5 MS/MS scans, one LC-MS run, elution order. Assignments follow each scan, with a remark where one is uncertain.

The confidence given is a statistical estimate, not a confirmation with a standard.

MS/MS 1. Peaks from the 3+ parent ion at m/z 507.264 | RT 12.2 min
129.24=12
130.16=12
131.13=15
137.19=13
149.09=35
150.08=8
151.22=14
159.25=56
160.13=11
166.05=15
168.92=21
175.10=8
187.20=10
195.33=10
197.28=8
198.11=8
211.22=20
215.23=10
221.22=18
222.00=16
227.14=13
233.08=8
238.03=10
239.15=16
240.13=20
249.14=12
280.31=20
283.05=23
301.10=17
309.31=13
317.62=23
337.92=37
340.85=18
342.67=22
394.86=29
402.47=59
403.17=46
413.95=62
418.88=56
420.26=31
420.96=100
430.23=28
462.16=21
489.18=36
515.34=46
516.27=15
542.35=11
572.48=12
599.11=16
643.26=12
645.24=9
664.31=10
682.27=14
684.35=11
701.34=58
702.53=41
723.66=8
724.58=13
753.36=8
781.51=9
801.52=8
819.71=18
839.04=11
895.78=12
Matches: not identified

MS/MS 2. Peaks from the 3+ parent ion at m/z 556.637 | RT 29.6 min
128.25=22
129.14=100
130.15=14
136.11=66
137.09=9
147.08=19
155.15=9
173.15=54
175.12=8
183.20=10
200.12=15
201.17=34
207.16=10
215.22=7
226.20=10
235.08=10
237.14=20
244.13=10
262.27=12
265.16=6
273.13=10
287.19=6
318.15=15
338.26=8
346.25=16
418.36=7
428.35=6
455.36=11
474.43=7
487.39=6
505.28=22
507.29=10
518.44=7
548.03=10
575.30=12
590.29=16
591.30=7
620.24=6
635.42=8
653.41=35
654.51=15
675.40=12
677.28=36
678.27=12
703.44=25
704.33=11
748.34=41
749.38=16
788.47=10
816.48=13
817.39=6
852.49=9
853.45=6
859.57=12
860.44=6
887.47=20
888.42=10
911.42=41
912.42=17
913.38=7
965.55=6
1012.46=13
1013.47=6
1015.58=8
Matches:
1. FRDNGLLAKPTHGNK, 0.98
Modifications: none | Theoretical neutral mass: 1666.8903 Da | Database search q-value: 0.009
Explained peaks:
128.25=22 [?]
129.14=100 [y1-H2O]
130.15=14 [?]
136.11=66 [?]
137.09=9 [?]
147.08=19 [y1]
155.15=9 [?]
173.15=54 [?]
175.12=8 [?]
183.20=10 [?]
200.12=15 [?]
201.17=34 [?]
207.16=10 [?]
215.22=7 [?]
226.20=10 [?]
235.08=10 [?]
237.14=20 [?]
244.13=10 [y2-NH3]
262.27=12 [?]
265.16=6 [?]
273.13=10 [?]
287.19=6 [b2-NH3]
318.15=15 [y3]
338.26=8 [?]
346.25=16 [?]
418.36=7 [?]
428.35=6 [?]
455.36=11 [y4]
474.43=7 [y9-H2O++]
487.39=6 [?]
505.28=22 [a4]
507.29=10 [?]
518.44=7 [?]
548.03=10 [b10-H2O++]
575.30=12 [?]
590.29=16 [b5]
591.30=7 [b5 13C]
620.24=6 [?]
635.42=8 [y6-H2O]
653.41=35 [y6]
654.51=15 [y6 13C]
675.40=12 [a6]
677.28=36 [?]
678.27=12 [?]
703.44=25 [b6]
704.33=11 [?]
748.34=41 [?]
749.38=16 [?]
788.47=10 [?]
816.48=13 [b7]
817.39=6 [b7 13C]
852.49=9 [y8]
853.45=6 [y8 13C]
859.57=12 [?]
860.44=6 [?]
887.47=20 [b8]
888.42=10 [b8 13C]
911.42=41 [?]
912.42=17 [?]
913.38=7 [?]
965.55=6 [y9]
1012.46=13 [?]
1013.47=6 [?]
1015.58=8 [b9]

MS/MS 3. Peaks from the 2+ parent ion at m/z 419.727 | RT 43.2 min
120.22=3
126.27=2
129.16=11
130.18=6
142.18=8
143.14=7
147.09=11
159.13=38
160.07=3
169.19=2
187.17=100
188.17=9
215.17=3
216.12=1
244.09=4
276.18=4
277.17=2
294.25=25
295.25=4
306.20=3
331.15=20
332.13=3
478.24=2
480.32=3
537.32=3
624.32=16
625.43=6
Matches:
1. TISGWFK, 0.90
Modifications: none | Theoretical neutral mass: 837.4385 Da | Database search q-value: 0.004 | Protein match: Internalin-J (inlJ_1, A0AAC9CYQ5)
Explained peaks:
120.22=3 [Imm-F]
126.27=2 [?]
129.16=11 [y1-H2O]
130.18=6 [?]
142.18=8 [?]
143.14=7 [?]
147.09=11 [y1]
159.13=38 [Imm-W]
160.07=3 [?]
169.19=2 [?]
187.17=100 [a2]
188.17=9 [?]
215.17=3 [b2]
216.12=1 [?]
244.09=4 [?]
276.18=4 [y2-H2O]
277.17=2 [?]
294.25=25 [y2]
295.25=4 [?]
306.20=3 [?]
331.15=20 [a4]
332.13=3 [?]
478.24=2 [?]
480.32=3 [y3]
537.32=3 [y4]
624.32=16 [y5]
625.43=6 [y5 13C]

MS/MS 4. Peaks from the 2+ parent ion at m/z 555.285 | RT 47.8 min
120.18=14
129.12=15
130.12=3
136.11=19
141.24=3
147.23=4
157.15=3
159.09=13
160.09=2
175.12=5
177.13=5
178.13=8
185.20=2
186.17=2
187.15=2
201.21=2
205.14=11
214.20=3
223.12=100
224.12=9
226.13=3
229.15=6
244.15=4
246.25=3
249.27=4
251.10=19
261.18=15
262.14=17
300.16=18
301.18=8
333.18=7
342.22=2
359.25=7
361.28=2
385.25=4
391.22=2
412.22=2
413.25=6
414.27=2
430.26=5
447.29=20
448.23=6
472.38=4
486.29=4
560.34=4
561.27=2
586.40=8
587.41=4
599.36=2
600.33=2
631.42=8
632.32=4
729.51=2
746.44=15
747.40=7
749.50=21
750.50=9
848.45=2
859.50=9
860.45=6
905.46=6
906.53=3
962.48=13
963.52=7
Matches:
1. SYIDAIWNK, 0.99
Modifications: none | Theoretical neutral mass: 1108.5553 Da | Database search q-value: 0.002
Explained peaks:
120.18=14 [?]
129.12=15 [y1-H2O]
130.12=3 [?]
136.11=19 [Imm-Y]
141.24=3 [?]
147.23=4 [y1]
157.15=3 [?]
159.09=13 [Imm-W]
160.09=2 [?]
175.12=5 [?]
177.13=5 [?]
178.13=8 [?]
185.20=2 [?]
186.17=2 [?]
187.15=2 [?]
201.21=2 [?]
205.14=11 [?]
214.20=3 [?]
223.12=100 [a2]
224.12=9 [?]
226.13=3 [?]
229.15=6 [?]
244.15=4 [y2-NH3]
246.25=3 [?]
249.27=4 [?]
251.10=19 [b2]
261.18=15 [y2]
262.14=17 [?]
300.16=18 [?]
301.18=8 [?]
333.18=7 [?]
342.22=2 [?]
359.25=7 [?]
361.28=2 [?]
385.25=4 [?]
391.22=2 [?]
412.22=2 [?]
413.25=6 [?]
414.27=2 [?]
430.26=5 [?]
447.29=20 [y3]
448.23=6 [y3 13C]
472.38=4 [?]
486.29=4 [?]
560.34=4 [y4]
561.27=2 [y4 13C]
586.40=8 [?]
587.41=4 [?]
599.36=2 [?]
600.33=2 [?]
631.42=8 [y5]
632.32=4 [y5 13C]
729.51=2 [y6-NH3]
746.44=15 [y6]
747.40=7 [y6 13C]
749.50=21 [?]
750.50=9 [?]
848.45=2 [?]
859.50=9 [y7]
860.45=6 [y7 13C]
905.46=6 [?]
906.53=3 [?]
962.48=13 [?]
963.52=7 [b8]

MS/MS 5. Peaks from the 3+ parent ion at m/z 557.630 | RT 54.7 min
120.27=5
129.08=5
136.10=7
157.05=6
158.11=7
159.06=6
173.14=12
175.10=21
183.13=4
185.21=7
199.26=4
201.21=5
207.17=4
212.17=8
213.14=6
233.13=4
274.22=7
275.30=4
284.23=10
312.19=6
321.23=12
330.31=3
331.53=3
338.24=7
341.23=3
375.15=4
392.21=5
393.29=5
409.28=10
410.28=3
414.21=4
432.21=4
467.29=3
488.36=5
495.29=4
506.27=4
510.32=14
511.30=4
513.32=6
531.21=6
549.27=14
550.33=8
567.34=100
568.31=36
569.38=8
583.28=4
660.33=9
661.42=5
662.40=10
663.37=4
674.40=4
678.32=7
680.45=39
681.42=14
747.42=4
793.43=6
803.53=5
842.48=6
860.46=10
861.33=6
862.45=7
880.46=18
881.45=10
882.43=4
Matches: no reliable match

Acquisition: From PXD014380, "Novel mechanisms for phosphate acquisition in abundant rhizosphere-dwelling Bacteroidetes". Sample source (organism): Flavobacterium sp. 316. The study asks how rhizosphere Flavobacterium acquire phosphorus. The model strain Flavobacterium johnsoniae DSM2064 was grown in triplicate cultures in minimal medium with replete or deplete phosphate, and proteins were analysed by label-free shotgun proteomics. Protease for the digest: trypsin. Instrument | Orbitrap Fusion ETD. Fragment masses are of low resolution, good to about 0.5 m/z.